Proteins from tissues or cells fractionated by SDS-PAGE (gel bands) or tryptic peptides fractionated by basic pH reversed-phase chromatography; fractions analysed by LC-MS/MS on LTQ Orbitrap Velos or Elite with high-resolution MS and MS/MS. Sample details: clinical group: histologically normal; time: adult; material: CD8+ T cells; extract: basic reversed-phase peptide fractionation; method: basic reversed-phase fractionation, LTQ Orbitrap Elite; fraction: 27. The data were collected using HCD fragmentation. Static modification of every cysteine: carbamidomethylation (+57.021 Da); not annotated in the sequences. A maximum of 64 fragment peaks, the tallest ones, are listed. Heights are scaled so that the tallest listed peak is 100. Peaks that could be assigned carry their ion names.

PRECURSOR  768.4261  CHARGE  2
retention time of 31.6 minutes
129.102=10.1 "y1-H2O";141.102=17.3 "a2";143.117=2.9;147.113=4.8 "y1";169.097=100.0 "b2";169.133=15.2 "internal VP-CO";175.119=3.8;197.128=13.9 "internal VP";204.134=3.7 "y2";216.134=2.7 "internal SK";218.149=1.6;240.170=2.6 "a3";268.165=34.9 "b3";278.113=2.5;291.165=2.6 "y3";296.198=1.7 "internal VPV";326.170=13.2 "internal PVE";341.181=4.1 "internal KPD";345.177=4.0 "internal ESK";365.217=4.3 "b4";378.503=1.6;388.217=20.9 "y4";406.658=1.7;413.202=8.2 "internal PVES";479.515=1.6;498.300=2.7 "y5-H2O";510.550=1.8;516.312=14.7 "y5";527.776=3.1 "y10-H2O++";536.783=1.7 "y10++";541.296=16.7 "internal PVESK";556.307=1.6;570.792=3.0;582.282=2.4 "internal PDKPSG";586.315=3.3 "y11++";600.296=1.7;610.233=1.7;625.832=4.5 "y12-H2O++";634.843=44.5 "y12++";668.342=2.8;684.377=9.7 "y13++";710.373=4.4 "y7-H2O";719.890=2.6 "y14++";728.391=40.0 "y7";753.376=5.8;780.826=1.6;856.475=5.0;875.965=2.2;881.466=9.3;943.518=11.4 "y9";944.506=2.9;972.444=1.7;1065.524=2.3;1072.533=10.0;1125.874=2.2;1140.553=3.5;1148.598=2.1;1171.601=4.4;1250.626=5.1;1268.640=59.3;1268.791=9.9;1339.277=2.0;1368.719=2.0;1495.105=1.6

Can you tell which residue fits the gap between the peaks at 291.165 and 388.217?
The gap amounts to 97.052; the matching residue is proline (P) at residue mass 97.053.

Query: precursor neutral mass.
It is 1534.838 Da, since (m/z − 1.00728) × 2 gives that value.

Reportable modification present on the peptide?
Modifications to report: none.

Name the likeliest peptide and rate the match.
1) PAVPVESKPDKPSGK: 0.99

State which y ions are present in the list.
y1, y2, y3, y4, y5, y7, y9, y10, y11, y12, y13 and y14.